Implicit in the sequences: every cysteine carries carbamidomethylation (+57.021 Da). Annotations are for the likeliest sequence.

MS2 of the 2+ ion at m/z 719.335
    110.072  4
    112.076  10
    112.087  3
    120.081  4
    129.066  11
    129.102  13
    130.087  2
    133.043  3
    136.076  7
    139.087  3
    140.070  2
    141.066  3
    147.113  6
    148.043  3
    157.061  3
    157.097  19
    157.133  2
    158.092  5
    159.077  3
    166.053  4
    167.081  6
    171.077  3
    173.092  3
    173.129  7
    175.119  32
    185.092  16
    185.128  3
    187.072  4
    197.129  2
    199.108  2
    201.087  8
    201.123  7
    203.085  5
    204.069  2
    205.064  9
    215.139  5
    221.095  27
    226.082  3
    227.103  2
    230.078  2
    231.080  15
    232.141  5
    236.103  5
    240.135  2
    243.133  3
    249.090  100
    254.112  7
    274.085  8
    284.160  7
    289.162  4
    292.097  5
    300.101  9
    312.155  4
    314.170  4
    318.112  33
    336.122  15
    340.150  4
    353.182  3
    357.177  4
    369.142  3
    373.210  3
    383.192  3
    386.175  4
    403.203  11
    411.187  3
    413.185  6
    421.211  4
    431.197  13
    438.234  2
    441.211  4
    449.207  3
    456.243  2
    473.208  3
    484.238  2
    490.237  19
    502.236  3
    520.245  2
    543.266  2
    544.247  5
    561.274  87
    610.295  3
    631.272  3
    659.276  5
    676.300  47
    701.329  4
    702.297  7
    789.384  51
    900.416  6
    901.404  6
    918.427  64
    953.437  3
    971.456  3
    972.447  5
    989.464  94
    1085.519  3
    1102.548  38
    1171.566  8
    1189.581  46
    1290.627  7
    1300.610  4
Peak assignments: 249.090 -> b2 | 989.464 -> y9 | 561.274 -> y5 | 918.427 -> y8 | 789.384 -> y7 | 676.300 -> y6 | 1189.581 -> y11 | 1102.548 -> y10 | 318.112 -> b3-H2O | 175.119 -> y1 | 221.095 -> a2 | 490.237 -> y4 | 185.092 -> b2-CH4SO | 336.122 -> b3 | 231.080 -> b2-H2O | 431.197 -> b4-H2O | 403.203 -> y3 | 1171.566 -> y11-H2O | 201.087 -> int(AE) | 173.129 -> int(SL-CO) | 201.123 -> int(SL) | 1290.627 -> y12 | 900.416 -> y8-H2O | 901.404 -> y8-NH3 | 158.092 -> y1-NH3 | 659.276 -> y6-NH3 | 544.247 -> y5-NH3 | 215.139 -> int(EL-CO) | 187.072 -> int(DA) | 314.170 -> int(LAE) | 289.162 -> y2 | 386.175 -> y3-NH3 | 421.211 -> a4 | 185.128 -> int(LA) | 159.077 -> int(AS) | 243.133 -> int(EL) | 502.236 -> b5-H2O | 141.066 -> int(AS-H2O) | 373.210 -> int(TSLA) | 631.272 -> b6-H2O | 473.208 -> y4-NH3 | 1085.519 -> y10-NH3 | 449.207 -> b4 | 112.087 -> imm. R-NH3 | 971.456 -> y9-H2O | 173.092 -> int(AE-CO) | 456.243 -> b5-CH4SO | 520.245 -> b5 | 543.266 -> y5-H2O | 157.133 -> int(LA-CO)
Candidate peptides:
1) M(ox)TSLAELDASNNR (99%)
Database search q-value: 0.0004

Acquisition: The study's record names Spodoptera frugiperda and Trichoplusia ni. Sample details: strain: Sf21; material: cells; extract: tryptic peptides, high pH reversed-phase prefractionated; method: MaxQuant Andromeda peak list, HCD FTMS. Digest: trypsin. Multiply charged fragments may be listed at their singly charged m/z, since the data were charge-deconvoluted.